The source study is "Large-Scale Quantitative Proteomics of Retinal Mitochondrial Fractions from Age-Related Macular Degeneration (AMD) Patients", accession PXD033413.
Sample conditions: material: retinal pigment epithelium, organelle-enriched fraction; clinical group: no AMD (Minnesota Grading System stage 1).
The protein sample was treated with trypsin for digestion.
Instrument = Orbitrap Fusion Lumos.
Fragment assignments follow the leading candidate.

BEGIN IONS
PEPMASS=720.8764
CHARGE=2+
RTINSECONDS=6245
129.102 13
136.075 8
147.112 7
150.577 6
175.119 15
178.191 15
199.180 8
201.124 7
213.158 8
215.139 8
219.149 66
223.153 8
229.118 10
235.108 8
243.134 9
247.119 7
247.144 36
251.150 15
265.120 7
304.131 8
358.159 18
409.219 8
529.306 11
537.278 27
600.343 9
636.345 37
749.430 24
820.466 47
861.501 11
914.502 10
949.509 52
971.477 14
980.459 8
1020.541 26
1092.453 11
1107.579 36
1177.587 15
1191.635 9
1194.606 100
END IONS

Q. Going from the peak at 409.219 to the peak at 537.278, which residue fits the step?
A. The gap comes to 128.059. The residue that fits is glutamine (Q), residue mass 128.059.

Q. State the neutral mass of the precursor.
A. By the relation M = (m/z − 1.00728) × 2, M is 1439.738 Da.

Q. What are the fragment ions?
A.
| m/z | ion |
|---|---|
| 175.119 | y1 +R |
| 409.219 | y3 +SF |
| 537.278 | y4 +Q |
| 636.345 | y5 +V |
| 749.430 | y6 +L |
| 820.466 | y7 +A |
| 949.509 | y8 +E |
| 1020.541 | y9 +A |
| 1107.579 | y10 +S |
| 1194.606 | y11 +S |
| 247.144 | b2 +VF |
| 1177.587 | y11-NH3 |
| 219.149 | a2 |
| 213.158 | int LV |
| 235.108 | int FS |

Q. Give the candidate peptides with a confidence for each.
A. {"VFSSAEALVQSFR": 0.99}